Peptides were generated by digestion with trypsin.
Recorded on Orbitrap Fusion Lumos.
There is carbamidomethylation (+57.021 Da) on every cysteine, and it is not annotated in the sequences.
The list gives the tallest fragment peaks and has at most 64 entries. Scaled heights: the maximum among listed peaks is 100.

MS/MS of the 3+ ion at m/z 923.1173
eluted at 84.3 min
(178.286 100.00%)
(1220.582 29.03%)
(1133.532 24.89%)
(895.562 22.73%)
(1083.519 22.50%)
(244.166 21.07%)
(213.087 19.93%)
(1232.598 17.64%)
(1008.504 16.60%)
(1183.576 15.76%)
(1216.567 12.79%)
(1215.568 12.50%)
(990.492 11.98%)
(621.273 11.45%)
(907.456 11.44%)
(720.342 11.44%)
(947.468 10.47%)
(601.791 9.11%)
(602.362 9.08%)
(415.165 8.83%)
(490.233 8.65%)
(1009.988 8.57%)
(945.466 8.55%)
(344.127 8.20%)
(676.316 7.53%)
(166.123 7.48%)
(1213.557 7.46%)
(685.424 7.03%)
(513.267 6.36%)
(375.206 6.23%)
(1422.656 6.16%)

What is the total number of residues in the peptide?
Residue count: 25.

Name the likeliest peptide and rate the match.
YPLADYALTPDMAIVDANLVMDMPK
Match confidence: 99%

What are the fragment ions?
int(PD) (213.087); y2 (244.166); int(PDM) (344.127); y3 (375.206); int(PDMA) (415.165); y4 (490.233); y5 (621.273); y6 (720.342); b8 (907.456); y8 (947.468); b9-18 (990.492); b9 (1008.504); y10 (1133.532); y11-17 (1215.568); y11-17 isotope (1216.567); b11 (1220.582); y11 (1232.598); b13 (1422.656)

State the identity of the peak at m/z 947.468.
m/z 947.468, ion y8, the last 8 residues (NLVMDMPK), charge 1+.

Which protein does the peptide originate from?
Bifunctional aldehyde-alcohol dehydrogenase AdhE (adhE, P0A9Q8), residues 620 to 644.

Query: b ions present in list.
b8, b9, b11 and b13.

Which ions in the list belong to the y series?
y2, y3, y4, y5, y6, y8, y10 and y11.